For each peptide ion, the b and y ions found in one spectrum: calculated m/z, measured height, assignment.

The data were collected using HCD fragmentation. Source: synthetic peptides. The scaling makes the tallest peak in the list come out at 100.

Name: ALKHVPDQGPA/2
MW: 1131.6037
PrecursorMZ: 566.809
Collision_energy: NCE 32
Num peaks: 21
185.1284 4 b2
187.1077 100 y2
244.1292 35 y3
313.2234 1 b3
372.1878 9 y4
381.2189 3 b7^2
445.2481 1 b8^2
450.2823 10 b4
473.7589 4 b9^2
474.7485 2 y9^2
487.2147 1 y5
522.2853 2 b10^2
549.3508 77 b5
584.2675 58 y6
646.4035 3 b6
683.3359 8 y7
761.4304 12 b7
820.3948 4 y8
889.4890 16 b8
946.5105 25 b9
948.4897 6 y9

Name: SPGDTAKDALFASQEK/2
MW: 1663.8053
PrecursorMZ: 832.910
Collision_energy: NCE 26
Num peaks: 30
147.1128 11 y1
185.0921 5 b2
276.1554 31 y2
357.1405 32 b4
404.2140 9 y3
458.1881 20 b5
491.2460 47 y4
529.2253 30 b6
562.2831 37 y5
654.8433 10 y12^2
657.3203 33 b7
709.3515 41 y6
712.3568 10 y13^2
740.8676 100 y14^2
759.8572 31 b15^2
772.3472 31 b8
789.3939 86 y15^2
822.4356 24 y7
843.3843 26 b9
893.4727 49 y8
956.4683 33 b10
1008.4996 80 y9
1103.5367 35 b11
1136.5946 44 y10
1174.5739 38 b12
1207.6317 38 y11
1261.6060 19 b13
1308.6794 24 y12
1389.6644 6 b14
1480.7278 9 y14

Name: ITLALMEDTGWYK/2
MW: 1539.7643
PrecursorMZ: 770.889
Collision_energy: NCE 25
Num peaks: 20
147.1128 9 y1
215.1390 33 b2
310.1761 16 y2
328.2231 17 b3
399.2602 51 b4
496.2554 7 y3
553.2769 8 y4
571.7630 7 y9^2
643.3848 2 b6
654.3246 13 y5
663.8235 11 y11^2
714.3474 3 y12^2
769.3515 17 y6
898.3941 44 y7
988.5020 3 b9
1029.4346 100 y8
1142.5187 68 y9
1213.5558 50 y10
1326.6399 28 y11
1427.6875 8 y12

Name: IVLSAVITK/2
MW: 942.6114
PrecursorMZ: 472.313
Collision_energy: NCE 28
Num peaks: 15
147.1128 2 y1
213.1598 52 b2
248.1605 7 y2
326.2438 3 b3
361.2445 9 y3
366.2367 3 y7^2
413.2758 1 b4
415.7709 1 y8^2
460.3130 3 y4
484.3130 4 b5
531.3501 7 y5
583.3813 1 b6
618.3821 29 y6
731.4662 100 y7
830.5346 14 y8

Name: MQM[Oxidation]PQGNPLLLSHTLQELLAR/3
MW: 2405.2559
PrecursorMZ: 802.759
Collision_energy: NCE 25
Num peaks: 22
175.1190 1 y1
260.1064 33 b2
359.2401 1 y3
407.1417 34 b3
472.2822 1 y8^2
540.8116 2 y9^2
584.3276 2 y10^2
632.2531 1 b5
640.8697 1 y11^2
729.4254 1 y6
782.8842 1 b14^2
842.5094 1 y7
859.5016 1 y15^2
888.0123 7 y16^2
943.5571 3 y8
952.0416 2 y17^2
1000.5680 100 y18^2
1074.0857 19 y19^2
1080.6160 1 y9
1126.5383 1 b10
1167.6481 2 y10
1280.7321 1 y11

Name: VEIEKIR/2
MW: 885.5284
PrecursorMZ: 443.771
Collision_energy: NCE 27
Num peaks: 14
175.1190 7 y1
229.1183 49 b2
273.1739 1 y4^2
288.2030 5 y2
329.7159 33 y5^2
342.2024 3 b3
394.2372 28 y6^2
416.2980 16 y3
471.2449 2 b4
545.3406 42 y4
599.3399 1 b5
658.4246 100 y5
712.4240 1 b6
787.4672 30 y6

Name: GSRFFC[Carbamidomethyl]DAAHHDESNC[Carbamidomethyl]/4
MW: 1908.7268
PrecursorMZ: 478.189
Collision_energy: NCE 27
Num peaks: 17
179.0485 100 y1
298.1530 18 b5^2
301.1619 13 b3
435.6818 37 b7^2
467.8633 20 b12^3
471.2003 35 b8^2
510.8775 100 b13^3
539.8882 99 b14^3
577.9025 85 b15^3
595.2987 38 b5
643.7778 11 b11^2
701.2913 56 b12^2
765.8126 69 b13^2
809.3286 70 b14^2
870.3563 49 b7
1012.4305 13 b9
1149.4894 11 b10